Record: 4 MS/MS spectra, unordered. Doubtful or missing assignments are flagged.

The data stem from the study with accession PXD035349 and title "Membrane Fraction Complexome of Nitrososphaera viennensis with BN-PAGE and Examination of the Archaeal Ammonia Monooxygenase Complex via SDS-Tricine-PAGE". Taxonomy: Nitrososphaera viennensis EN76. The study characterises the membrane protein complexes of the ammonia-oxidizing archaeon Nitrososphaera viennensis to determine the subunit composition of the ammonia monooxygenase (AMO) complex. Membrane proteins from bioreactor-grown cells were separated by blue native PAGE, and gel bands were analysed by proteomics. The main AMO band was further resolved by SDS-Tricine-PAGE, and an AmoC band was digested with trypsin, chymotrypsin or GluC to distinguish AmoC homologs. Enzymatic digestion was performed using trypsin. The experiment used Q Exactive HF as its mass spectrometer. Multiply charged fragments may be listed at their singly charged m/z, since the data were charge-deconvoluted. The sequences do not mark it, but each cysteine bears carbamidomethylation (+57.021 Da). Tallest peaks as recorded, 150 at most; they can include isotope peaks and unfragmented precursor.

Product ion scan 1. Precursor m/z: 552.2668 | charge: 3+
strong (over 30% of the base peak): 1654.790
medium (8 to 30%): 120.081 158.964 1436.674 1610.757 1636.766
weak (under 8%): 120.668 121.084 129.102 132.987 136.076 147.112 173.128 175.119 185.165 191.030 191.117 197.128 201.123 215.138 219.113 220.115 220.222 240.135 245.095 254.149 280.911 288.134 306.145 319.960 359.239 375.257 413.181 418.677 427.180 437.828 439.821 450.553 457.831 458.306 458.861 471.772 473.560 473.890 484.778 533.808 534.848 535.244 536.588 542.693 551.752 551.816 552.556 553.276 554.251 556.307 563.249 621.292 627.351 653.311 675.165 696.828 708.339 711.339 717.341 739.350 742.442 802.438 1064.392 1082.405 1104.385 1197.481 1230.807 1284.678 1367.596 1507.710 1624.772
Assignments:
175.12	y1
359.24	y3
458.31	y4
739.35	y6
450.55	y12(3+)
1436.67	y13
1507.71	y14
219.11	b2
306.15	b3
1197.48	b11
1367.60	b13
554.25	y10-NH3(2+)
288.13	b3-H2O
191.12	a2
1654.79	p
120.08	imm. F
121.08	imm. F+i
220.12	b2+i
Peptide: FASPQLGNTQDVALR with a calcium ion in place of two protons (+37.947 Da) (unlocalised) - 90%
Protein match: ABC uptake transporter, substrate-binding protein (NVIE_024150, A0A060HND3)
Organism: Nitrososphaera viennensis

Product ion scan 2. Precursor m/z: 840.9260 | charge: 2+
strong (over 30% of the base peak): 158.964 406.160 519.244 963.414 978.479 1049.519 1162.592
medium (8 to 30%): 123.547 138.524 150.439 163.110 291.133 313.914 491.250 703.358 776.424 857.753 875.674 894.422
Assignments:
776.42	y7
978.48	y9
1049.52	y10
1162.59	y11
291.13	b2
406.16	b3
519.24	b4
703.36	b6
491.25	a4
Peptide: (+26.02)-YTDLIASDISTNVSR - 40% or something else - 60%

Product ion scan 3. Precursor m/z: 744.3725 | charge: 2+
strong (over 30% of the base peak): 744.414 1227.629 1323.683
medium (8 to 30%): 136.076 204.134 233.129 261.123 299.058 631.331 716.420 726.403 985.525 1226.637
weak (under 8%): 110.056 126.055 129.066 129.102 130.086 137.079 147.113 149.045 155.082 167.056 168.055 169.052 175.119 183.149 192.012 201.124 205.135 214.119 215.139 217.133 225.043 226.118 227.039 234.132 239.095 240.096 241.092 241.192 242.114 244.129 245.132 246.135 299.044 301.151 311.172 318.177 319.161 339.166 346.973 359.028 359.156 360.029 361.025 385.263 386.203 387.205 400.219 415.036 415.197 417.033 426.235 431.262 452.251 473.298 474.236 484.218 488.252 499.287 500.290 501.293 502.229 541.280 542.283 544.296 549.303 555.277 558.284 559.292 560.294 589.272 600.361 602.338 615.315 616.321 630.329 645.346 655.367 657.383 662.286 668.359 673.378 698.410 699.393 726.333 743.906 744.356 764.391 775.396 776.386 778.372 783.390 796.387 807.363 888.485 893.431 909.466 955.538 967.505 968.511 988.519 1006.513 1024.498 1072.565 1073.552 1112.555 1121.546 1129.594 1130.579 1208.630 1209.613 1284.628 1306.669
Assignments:
147.11	y1
204.13	y2
318.18	y3
431.26	y4
775.40	y7
888.49	y8
985.53	y9
1072.57	y10
1129.59	y11
1226.64	y12
1323.68	y13
261.12	b2
415.20	b4
502.23	b5
129.10	y1-H2O
130.09	y1-NH3
301.15	y3-NH3
968.51	y9-NH3
1112.56	y11-NH3
1208.63	y12-H2O
1209.61	y12-NH3
1306.67	y13-NH3
484.22	b5-H2O
233.13	a2
387.21	a4
474.24	a5
155.08	internal PG
201.12	internal IS
242.11	internal PGS
339.17	internal PPGS
426.24	internal PISQ
452.25	internal PGSPI
549.30	internal PPGSPI
555.28	internal PISQE
668.36	internal PISQEL
136.08	imm. Y
137.08	imm. Y+i
205.14	y2+i
234.13	a2+i
Peptide: YPPGSPISQELNGK with an M+1 precursor - 85% or something else - 15%
Intensity explained: 40%
Protein match: Uncharacterized protein (NVIE_001500, A0A060HFG1)
Organism: Nitrososphaera viennensis

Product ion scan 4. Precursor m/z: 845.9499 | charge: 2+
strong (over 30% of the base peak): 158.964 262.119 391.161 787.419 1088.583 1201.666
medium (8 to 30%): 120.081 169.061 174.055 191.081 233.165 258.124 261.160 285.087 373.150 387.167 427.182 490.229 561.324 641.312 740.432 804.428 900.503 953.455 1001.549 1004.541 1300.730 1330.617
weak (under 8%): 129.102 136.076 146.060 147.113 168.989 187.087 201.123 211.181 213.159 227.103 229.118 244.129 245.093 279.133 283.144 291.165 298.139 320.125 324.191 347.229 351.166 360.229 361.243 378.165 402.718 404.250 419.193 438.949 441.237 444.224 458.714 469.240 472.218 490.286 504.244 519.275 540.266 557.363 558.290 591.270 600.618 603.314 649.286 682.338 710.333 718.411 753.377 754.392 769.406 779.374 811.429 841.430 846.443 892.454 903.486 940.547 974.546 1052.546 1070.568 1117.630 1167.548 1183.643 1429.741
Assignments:
147.11	y1
361.24	y3
490.29	y4
561.32	y5
787.42	y7
900.50	y8
1088.58	y10
1201.67	y11
1300.73	y12
262.12	b2
391.16	b3
490.23	b4
603.31	b5
129.10	y1-H2O
769.41	y7-H2O
1070.57	y10-H2O
373.15	b3-H2O
472.22	b4-H2O
201.12	internal LS
213.16	internal VL
227.10	internal PE
229.12	internal EV
298.14	internal PEA
320.13	internal W(+3.99)E
419.19	internal W(+3.99)EV
427.18	internal PEAE
441.24	internal TLPE
540.27	internal PEAEL
641.31	internal PEAELT
Peptide: AW(+3.99)EVLSTLPEAELTK - 85% or something else - 15%
Intensity explained: 54%
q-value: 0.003
Protein match: A-type ATP synthase subunit B (atpB, A0A060HSU8)
Organism: Nitrososphaera viennensis